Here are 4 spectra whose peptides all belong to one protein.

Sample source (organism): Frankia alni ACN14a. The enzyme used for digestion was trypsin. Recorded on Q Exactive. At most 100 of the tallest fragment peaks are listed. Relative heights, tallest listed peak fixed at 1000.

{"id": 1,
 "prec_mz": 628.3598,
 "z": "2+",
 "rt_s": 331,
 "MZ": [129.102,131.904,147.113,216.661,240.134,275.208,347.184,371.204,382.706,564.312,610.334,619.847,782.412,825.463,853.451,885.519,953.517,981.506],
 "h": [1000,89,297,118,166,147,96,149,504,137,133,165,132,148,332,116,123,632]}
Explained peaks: 129.10 [y1-H2O] | 147.11 [y1] | 240.13 [int APA] | 275.21 [y2] | 347.18 [b7-H2O²⁺] | 371.20 [b3] | 382.71 [b8-H2O²⁺] | 610.33 [b6] | 619.85 [parent-NH3²⁺] | 782.41 [b8] | 825.46 [a9] | 853.45 [b9] | 885.52 [y9] | 953.52 [a10] | 981.51 [b10]
Shortlist:
#1 RVDAPATAAQKK - 99%

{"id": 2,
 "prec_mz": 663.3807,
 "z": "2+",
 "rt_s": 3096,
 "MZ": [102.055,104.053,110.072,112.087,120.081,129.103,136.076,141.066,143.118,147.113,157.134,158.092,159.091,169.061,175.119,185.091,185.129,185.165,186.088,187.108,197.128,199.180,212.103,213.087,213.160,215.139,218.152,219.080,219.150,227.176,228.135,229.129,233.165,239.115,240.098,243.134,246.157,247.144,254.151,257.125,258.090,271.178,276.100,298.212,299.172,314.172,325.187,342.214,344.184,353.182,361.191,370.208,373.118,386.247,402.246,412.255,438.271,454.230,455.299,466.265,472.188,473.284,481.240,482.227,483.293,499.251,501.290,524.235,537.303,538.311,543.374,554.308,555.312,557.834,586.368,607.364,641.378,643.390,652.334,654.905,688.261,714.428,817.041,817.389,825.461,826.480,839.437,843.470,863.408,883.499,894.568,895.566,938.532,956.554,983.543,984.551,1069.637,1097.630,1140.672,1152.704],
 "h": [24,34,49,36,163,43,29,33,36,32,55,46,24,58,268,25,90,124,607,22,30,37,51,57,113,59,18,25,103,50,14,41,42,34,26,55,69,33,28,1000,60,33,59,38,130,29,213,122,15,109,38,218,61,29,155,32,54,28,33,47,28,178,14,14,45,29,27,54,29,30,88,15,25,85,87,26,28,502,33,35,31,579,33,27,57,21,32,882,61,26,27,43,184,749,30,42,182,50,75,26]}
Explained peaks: 102.06 [immonium E] | 112.09 [immonium R-NH3] | 157.13 [int AL-CO] | 158.09 [a2] | 169.06 [b2-NH3] | 175.12 [y1] | 185.13 [int AL] | 186.09 [b2] | 199.18 [int LL-CO] | 215.14 [int LE-CO] | 227.18 [int LL] | 228.14 [int AGV] | 229.13 [a3] | 239.12 [b3-H2O] | 240.10 [b3-NH3] | 243.13 [int LE] | 246.16 [y2] | 257.13 [b3] | 298.21 [int ALL] | 299.17 [int NAL] | 314.17 [int LEA] | 342.21 [a4] | 353.18 [b4-NH3] | 370.21 [b4] | 402.25 [y4] | 412.26 [int NALL] | 455.30 [a5] | 466.27 [b5-NH3] | 473.28 [y5] | 483.29 [b5] | 586.37 [y6] | 643.39 [y7] | 714.43 [y8] | 825.46 [y9-H2O] | 843.47 [y9] | 956.55 [y10] | 1069.64 [y11] | 1140.67 [y12]
Shortlist:
#1 ANALLEAGLAGVAR - 99%

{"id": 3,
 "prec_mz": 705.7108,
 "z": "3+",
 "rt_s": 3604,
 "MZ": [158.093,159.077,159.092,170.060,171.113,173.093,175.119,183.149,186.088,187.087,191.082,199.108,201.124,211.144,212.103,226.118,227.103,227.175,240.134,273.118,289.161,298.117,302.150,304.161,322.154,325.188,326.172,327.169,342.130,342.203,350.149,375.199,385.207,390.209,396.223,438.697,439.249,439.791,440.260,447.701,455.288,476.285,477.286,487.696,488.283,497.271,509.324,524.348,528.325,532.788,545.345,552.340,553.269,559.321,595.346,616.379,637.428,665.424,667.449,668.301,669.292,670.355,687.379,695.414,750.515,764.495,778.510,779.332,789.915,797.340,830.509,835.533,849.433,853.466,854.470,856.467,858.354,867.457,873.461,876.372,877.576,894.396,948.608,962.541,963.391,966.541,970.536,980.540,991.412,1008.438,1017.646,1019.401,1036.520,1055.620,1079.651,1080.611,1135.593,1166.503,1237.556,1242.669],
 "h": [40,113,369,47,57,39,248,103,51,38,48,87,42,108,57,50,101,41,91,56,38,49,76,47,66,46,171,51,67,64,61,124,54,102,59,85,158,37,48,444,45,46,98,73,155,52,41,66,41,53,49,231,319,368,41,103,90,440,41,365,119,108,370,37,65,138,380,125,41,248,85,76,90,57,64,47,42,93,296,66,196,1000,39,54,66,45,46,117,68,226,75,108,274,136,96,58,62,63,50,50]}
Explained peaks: 158.09 [y1-NH3] | 159.09 [immonium W] | 171.11 [b2] | 175.12 [y1] | 186.09 [int GGA] | 273.12 [int GGAS] | 304.16 [y2] | 325.19 [int PLGG] | 326.17 [int DPL] | 375.20 [y3] | 385.21 [b4] | 396.22 [int PLGGA] | 488.28 [y4] | 559.32 [y5] | 595.35 [b6] | 670.36 [y6-NH3] | 687.38 [y6] | 867.46 [b10] | 873.46 [y7] | 980.54 [b11] | 1036.52 [y8] | 1135.59 [y9] | 1242.67 [b13]
Shortlist:
#1 IGVDPLGGASLVYWQALAER - 99%
Likely co-fragmented peptide: LPLDLLLVASANPEDYTNR [z=3] - 211.14 [b2] | 289.16 [y2] | 390.21 [y3] | 552.34 [b5] | 553.27 [y4] | 665.42 [b6] | 668.30 [y5] | 778.51 [b7] | 797.34 [y6] | 877.58 [b8] | 894.40 [y7] | 948.61 [b9] | 1008.44 [y8] | 1166.50 [y10]

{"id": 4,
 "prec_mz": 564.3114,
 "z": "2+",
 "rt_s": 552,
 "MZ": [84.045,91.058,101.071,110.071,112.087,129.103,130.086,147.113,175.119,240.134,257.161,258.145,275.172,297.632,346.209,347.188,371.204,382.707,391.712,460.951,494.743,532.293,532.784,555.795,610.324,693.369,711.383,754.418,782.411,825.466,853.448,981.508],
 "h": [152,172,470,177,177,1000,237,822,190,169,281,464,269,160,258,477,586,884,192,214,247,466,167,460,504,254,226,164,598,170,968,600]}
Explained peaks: 84.05 [immonium Q-NH3] | 101.07 [immonium Q] | 112.09 [immonium R-NH3] | 129.10 [y1-H2O] | 130.09 [y1-NH3] | 147.11 [y1] | 240.13 [int APA] | 257.16 [y2-H2O] | 258.15 [y2-NH3] | 275.17 [y2] | 346.21 [y3] | 347.19 [b7-H2O²⁺] | 371.20 [b3] | 382.71 [b8-H2O²⁺] | 391.71 [b8²⁺] | 555.80 [parent-NH3²⁺] | 610.32 [b6] | 693.37 [b7-H2O] | 711.38 [b7] | 754.42 [a8] | 782.41 [b8] | 853.45 [b9] | 981.51 [b10]
Shortlist:
#1 RVDAPATAAQK - 99%

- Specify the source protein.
  Phosphoglucomutase (pgm, Q0RPE8).

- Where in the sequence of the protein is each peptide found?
  ANALLEAGLAGVAR (187-200), IGVDPLGGASLVYWQALAER (239-258), RVDAPATAAQK (456-466), RVDAPATAAQKK (456-467).

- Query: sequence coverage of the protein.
  46 of the 555 residues, or 8%.